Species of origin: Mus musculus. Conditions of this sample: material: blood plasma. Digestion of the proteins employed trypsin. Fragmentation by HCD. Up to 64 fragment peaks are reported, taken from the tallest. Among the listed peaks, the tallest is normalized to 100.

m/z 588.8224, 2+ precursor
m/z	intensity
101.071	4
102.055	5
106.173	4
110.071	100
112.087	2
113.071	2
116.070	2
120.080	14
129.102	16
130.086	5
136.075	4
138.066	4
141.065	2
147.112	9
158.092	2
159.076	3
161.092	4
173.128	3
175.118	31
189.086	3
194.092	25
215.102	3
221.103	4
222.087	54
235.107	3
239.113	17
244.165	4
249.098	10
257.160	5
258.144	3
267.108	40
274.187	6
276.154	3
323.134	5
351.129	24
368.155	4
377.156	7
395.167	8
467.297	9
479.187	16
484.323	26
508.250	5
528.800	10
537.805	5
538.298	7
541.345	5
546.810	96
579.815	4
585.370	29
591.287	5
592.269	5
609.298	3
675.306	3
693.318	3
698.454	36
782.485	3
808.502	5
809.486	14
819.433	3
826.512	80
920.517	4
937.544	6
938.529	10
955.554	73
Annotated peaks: nothing assigned
Proposed sequence: none found
Neutral mass: 1175.630 Da